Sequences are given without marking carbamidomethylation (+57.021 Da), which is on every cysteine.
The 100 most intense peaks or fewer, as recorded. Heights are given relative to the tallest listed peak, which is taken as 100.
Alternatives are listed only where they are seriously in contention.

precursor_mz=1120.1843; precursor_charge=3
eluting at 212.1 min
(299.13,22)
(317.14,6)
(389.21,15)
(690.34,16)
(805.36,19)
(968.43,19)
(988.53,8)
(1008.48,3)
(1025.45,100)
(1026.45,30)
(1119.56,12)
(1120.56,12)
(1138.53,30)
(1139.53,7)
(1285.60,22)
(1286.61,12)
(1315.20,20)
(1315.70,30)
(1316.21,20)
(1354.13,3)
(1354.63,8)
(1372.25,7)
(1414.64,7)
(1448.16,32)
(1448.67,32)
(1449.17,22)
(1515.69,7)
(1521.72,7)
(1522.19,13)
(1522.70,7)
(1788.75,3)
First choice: SASAFGMDYNSLVKVDSATEFLGYDATEGQGK
Probability correct: 90%
Modifications: none | Formula: C146H220N36O53S | Mass error: -1.1 ppm | Share of listed intensity explained: 74% | From protein: Alanine--tRNA ligase (alaS, Q88EI8) | Position in protein: 436-467 | Neutral mass: 3357.531 Da | Stretches of unproven order: S1-A4, G6-M7, D8-V13, K14-A18, A26-E28, G29-K32
Annotation: b4-H2O at 299.13, b4 at 317.14, y4 at 389.21, y7 at 690.34, y8 at 805.36, y9 at 968.43, y19²⁺ at 1008.48, y10 at 1025.45, y10 13C at 1026.45, y11 at 1138.53, y11 13C at 1139.53, y12 at 1285.60, y25²⁺ at 1354.13, y25²⁺ 13C at 1354.63, y13 at 1414.64, y27²⁺ at 1448.16, y27²⁺ 13C at 1448.67, y27²⁺ 13C2 at 1449.17, y14 at 1515.69, y28²⁺ at 1521.72

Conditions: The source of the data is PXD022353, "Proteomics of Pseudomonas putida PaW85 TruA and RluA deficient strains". Sample from Pseudomonas putida KT2440. Experimental condition: strain: PaW85 (KT2440 isogenic); material: whole cells; genotype: rluA deletion; medium: M9 glucose + casamino acids; time: mid-log phase. Peptides were generated by digestion with trypsin. These spectra were measured on LTQ Orbitrap XL.